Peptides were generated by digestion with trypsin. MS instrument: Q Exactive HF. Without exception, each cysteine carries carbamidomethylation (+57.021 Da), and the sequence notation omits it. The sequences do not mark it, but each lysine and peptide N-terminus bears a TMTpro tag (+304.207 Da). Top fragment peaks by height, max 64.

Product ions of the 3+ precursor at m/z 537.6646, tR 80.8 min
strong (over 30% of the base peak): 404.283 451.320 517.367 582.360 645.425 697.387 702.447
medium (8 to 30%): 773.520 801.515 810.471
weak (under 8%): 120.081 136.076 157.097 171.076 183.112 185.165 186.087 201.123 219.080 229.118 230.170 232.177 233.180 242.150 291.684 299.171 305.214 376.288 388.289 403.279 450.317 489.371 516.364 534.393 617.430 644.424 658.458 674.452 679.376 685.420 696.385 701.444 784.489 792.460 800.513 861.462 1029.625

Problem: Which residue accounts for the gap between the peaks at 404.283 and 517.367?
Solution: The difference is 113.084, which corresponds to leucine or isoleucine (L/I), residue mass 113.084.

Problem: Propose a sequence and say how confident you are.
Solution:
#1 VLQGVIDMK (high)

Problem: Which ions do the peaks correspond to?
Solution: b4 at 702.447; y3 at 697.387; y1 at 451.320; b2 at 517.367; b1 at 404.283; y2 at 582.360; b3 at 645.425; b5 at 801.515; y4 at 810.471; a5 at 773.520; a1 at 376.288; cleaved tag at 305.214; int. ID at 229.118; b7 at 1029.625; y3-18 at 679.376; b4-17 at 685.420; int. ID-28 at 201.123; a3 at 617.430; int. LQ at 242.150; b5-17 at 784.489; int. QG at 186.087; y4-18 at 792.460; a2 at 489.371; a4 at 674.452; int. GV at 157.097; y2^2 at 291.684; int. LQG at 299.171

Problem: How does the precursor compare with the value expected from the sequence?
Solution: The m/z should be 537.6647 in theory, so the error is -0.2 ppm.